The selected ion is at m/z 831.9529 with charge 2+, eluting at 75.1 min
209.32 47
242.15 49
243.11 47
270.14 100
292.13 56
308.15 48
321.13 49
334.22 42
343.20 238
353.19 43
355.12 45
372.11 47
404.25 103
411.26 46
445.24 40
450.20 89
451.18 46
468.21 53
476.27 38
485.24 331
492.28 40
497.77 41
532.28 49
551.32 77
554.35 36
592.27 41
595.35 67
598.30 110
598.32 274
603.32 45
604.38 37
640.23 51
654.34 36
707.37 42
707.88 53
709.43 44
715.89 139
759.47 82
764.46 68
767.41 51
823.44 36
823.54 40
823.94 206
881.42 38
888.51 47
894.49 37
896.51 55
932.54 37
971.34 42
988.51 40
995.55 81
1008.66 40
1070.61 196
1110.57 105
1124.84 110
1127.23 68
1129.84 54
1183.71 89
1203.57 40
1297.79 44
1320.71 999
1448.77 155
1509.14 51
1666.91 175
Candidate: TLQPLDTETIFASVK [0.99]
Chemical formula: C75H123N17O25
Mass error: +2.2 ppm
Cleavages seen: 7 of 14
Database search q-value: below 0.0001
What each peak is:
- y4, 404.25
- y5, 551.32
- y8, 894.49
- y9, 995.55
- y10, 1110.57
- y12, 1320.71
- y13, 1448.77
- b3, 343.20
- y11-H2O^2, 603.32
- y13-H2O^2, 715.89
- b8-NH3, 881.42
- precursor-NH3^2, 823.44

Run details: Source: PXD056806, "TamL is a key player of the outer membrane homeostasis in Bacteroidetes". Species sampled: Flavobacterium johnsoniae. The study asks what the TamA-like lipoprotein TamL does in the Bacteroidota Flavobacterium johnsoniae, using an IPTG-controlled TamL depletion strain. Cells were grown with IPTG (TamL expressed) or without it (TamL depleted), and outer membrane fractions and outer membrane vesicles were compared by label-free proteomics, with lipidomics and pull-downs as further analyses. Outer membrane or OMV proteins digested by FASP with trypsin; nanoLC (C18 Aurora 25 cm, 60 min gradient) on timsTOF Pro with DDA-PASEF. Experimental condition: medium: CYE medium. Peptides were produced with trypsin as the protease. The instrument in this experiment was timsTOF Pro.